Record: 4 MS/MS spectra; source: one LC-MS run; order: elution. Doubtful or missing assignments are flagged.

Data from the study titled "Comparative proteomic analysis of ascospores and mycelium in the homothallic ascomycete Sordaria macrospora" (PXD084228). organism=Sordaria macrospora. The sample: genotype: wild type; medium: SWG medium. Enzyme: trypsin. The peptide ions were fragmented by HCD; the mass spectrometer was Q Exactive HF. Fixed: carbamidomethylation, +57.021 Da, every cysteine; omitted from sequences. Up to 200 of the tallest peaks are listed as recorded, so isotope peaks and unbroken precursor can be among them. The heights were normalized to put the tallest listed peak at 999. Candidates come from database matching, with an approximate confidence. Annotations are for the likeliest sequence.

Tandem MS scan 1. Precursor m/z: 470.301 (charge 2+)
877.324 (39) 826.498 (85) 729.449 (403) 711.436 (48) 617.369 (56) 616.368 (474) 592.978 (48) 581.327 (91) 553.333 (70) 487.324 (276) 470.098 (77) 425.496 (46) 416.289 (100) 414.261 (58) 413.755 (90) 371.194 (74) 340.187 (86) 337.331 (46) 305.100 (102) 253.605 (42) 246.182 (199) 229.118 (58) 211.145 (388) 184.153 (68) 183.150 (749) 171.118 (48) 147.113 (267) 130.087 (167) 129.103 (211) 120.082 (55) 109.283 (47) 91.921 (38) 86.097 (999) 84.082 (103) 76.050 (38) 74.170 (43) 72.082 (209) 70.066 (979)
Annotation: y1+ +K (147.113); y2+ +V (246.182); y4+ +GL (416.289); y5+ +A (487.324); y6+ +E (616.368); y7+ +L (729.449); y8+ +P (826.498); y8++ (413.755); b2+ +LP (211.145); b6+ (581.327); y1-H2O+ (129.103); y1-NH3+ (130.087); y7-H2O+ (711.436); a2+ (183.150); a6+ (553.333); internal-PLE (340.187); internal-LEAG (371.194); imm P (70.066); imm V (72.082); imm K-NH3 (84.082); imm L/I (86.097); a2+ 13C (184.153); y6+ 13C (617.369)
Proposed peptides:
1) LPLEAGLVK | 99%
Mods: none; Molecular formula: C44H78N10O12; Theoretical neutral mass: 938.5801 Da

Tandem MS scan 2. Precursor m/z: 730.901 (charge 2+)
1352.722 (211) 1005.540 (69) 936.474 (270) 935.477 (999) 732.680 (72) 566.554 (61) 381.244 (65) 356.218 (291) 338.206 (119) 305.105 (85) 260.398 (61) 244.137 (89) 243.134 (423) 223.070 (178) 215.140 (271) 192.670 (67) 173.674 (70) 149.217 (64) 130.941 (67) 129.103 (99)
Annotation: y9+ (935.477); b2+ +EL (243.134); b3+ +L (356.218); b3-H2O+ (338.206); a2+ (215.140); b2+ 13C (244.137); y9+ 13C (936.474)
Proposed peptides:
1) ELLAVPTSSTVSTR | 60%

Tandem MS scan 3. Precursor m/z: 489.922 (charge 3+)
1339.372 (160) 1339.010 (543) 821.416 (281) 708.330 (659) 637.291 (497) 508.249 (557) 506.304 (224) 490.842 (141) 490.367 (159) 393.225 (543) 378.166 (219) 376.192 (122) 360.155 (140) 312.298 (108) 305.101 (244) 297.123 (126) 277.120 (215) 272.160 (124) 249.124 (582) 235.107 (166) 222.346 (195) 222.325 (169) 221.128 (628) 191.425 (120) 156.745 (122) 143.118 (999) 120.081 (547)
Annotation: y3+ +AFR (393.225); y4+ +D (508.249); y5+ +E (637.291); y6+ +A (708.330); y7+ +I (821.416); b3+ +GIT (272.160); y3-NH3+ (376.192); a2+ (143.118); internal-TF-CO (221.128); internal-TF (249.124); internal-FE (277.120); internal-TFE-H2O (360.155); internal-TFE (378.166); imm F (120.081)
Proposed peptides:
1) GITFEVIAEDAFR | 99%
Mods: none; Molecular formula: C67H102N16O21; Theoretical neutral mass: 1466.7405 Da

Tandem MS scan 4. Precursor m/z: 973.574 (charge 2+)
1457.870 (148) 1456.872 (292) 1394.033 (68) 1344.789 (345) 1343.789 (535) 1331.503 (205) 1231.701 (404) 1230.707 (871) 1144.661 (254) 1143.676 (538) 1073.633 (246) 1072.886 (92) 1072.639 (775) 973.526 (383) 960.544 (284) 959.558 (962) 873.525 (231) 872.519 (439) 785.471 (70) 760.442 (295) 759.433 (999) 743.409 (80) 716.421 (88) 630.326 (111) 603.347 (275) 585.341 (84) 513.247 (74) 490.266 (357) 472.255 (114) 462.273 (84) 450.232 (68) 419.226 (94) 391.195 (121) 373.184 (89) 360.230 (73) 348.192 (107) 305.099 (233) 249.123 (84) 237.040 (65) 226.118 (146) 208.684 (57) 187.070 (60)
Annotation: y4+ (450.232); y7+ +PVI (759.433); y8+ +I (872.519); y9+ +S (959.558); y10+ +L (1072.639); y11+ +A (1143.676); y12+ +S (1230.707); y13+ +L (1343.789); y14+ +I (1456.872); b4+ (391.195); b5+ +V (490.266); b6+ +I (603.347); b7+ +L (716.421); b3-H2O+ (226.118); b4-H2O+ (373.184); b5-H2O+ (472.255); b6-H2O+ (585.341); a5+ (462.273); internal-TF (249.123); internal-TFV (348.192); internal-FVI (360.230); internal-ATFV (419.226); y7+ 13C (760.442); y8+ 13C (873.525); y10+ 13C (1073.633); y12+ 13C (1231.701); y13+ 13C (1344.789); y14+ 13C (1457.870)
Proposed peptides:
1) AATFVILSALSIPVISTSR | 99%
Mods: none; Molecular formula: C89H152N22O26; Theoretical neutral mass: 1945.1248 Da